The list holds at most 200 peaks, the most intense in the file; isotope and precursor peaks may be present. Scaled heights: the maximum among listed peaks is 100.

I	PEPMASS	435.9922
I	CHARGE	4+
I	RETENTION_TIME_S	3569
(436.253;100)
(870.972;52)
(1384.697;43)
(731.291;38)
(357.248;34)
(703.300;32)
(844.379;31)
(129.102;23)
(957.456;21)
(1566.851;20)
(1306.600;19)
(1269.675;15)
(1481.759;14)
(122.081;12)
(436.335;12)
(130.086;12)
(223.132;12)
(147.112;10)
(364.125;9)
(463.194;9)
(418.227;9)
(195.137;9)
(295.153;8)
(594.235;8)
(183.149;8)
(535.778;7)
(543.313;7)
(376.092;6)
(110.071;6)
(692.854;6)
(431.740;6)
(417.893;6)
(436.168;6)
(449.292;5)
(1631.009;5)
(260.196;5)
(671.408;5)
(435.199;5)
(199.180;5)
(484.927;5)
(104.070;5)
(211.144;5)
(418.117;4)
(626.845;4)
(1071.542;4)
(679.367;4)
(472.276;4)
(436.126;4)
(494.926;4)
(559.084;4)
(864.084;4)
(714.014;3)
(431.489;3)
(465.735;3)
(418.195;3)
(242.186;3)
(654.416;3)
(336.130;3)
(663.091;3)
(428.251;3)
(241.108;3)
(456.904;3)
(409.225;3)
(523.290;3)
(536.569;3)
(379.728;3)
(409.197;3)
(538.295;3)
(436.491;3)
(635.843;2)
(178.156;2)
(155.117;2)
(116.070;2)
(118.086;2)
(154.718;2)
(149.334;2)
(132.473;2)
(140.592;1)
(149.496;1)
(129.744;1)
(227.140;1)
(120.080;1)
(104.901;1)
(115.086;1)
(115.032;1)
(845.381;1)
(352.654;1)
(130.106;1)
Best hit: [Gln->pyro-Glu]-QDHVMHLLLKADPLK (prob. 99%)
PTMs: cyclisation to pyroglutamate on the N-terminus
Elemental formula: C79H129N21O21S
Monoisotopic mass: 1739.9393 Da
Mass error: +0.2 ppm
Intensity explained: 56%
Observed mass: 1739.940 Da
Residues the ladder does not order: Q1-H3
Annotated peaks: [(870.972, "parent++"), (1384.697, "b12"), (731.291, "b6"), (357.248, "y3"), (703.300, "a6"), (844.379, "b7"), (129.102, "y1-H2O"), (957.456, "b8"), (1269.675, "b11"), (1481.759, "b13"), (130.086, "y1-NH3"), (147.112, "y1"), (364.125, "b3"), (463.194, "b4"), (594.235, "b5"), (183.149, "internal PL-CO"), (535.778, "b9++"), (543.313, "y5"), (110.071, "imm. H"), (692.854, "b12++"), (431.740, "parent-NH3++++"), (449.292, "y8++"), (260.196, "y2"), (671.408, "y6"), (435.199, "a4"), (211.144, "internal PL"), (472.276, "y4"), (431.489, "parent-H2O++++"), (242.186, "y2-H2O"), (336.130, "a3"), (428.251, "internal LKAD"), (845.381, "b7 isotope"), (130.106, "y1-H2O isotope")]

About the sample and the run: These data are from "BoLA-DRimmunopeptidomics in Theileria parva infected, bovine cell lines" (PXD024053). The specimen is from Bos taurus. Digestion protocol: none (no protease).